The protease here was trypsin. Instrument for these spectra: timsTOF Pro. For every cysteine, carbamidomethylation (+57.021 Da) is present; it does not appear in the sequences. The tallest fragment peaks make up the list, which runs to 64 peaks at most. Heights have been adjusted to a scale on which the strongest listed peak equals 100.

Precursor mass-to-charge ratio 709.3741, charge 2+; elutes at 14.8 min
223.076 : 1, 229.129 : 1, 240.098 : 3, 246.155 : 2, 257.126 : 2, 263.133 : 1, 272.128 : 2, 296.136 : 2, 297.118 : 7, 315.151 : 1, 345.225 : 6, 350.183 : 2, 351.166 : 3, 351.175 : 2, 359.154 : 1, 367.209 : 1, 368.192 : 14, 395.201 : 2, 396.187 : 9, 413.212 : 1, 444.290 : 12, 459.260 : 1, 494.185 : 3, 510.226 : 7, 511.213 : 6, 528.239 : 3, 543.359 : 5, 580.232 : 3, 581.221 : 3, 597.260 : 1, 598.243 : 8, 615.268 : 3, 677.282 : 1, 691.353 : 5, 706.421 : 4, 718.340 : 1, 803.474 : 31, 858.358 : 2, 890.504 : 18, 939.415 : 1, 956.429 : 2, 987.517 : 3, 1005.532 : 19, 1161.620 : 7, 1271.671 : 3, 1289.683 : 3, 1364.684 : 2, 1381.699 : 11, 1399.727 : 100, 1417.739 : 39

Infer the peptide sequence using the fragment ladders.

Neutral precursor mass: 1416.734 Da, from m/z 709.3741 at charge 2+.

The y series goes from the C-terminus, and its starting value is water plus a proton (19.018):
y2 246.155: +227.137 = a gap that fits A + R, or L/I + N, or Q + V (order open)
y3 345.225: +99.070 = V
y4 444.290: +99.065 = V
y5 543.359: +99.069 = V
y6 706.421: +163.062 = Y
y7 803.474: +97.053 = P
y8 890.504: +87.030 = S
y9 1005.532: +115.028 = D
y 1161.620: +156.088 = a gap that fits R, or G + V (order open)
y 1289.683: +128.063 = Q
End of the y ladder to MH+: 128.06 = Q

The b-ion series, read from the N-terminus, with a start of 1.007 (one proton):
b2 257.126: +256.119 = a mass that would fit Q + Q
b 413.212: +156.086 = a gap that fits R, or G + V (order open)
b 528.239: +115.027 = D
b 615.268: +87.029 = S

From these steps alone: QQ<156.086>DSPYVVV<227.137>.

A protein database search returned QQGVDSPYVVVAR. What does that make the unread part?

The gap of 156.086 is GV, calculated 156.090.
The gap of 227.137 is AR, calculated 227.138.
The peptide's calculated mass is 1416.736 Da.

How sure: almost certain
What each peak is: a2 (229.129); b2-17 (240.098); y2 (246.155); b2 (257.126); b3-18 (296.136); b3-17 (297.118); y3 (345.225); int. GVDS (359.154); b4-18 (395.201); b4-17 (396.187); b4 (413.212); y4 (444.290); int. PYVV (459.260); b5-18 (510.226); b5-17 (511.213); b5 (528.239); y5 (543.359); b6-18 (597.260); b6-17 (598.243); b6 (615.268); y6 (706.421); y7 (803.474); b8-17 (858.358); y8 (890.504); y9-18 (987.517); y9 (1005.532); y11 (1161.620); y12-18 (1271.671); y12 (1289.683); precursor (1417.739)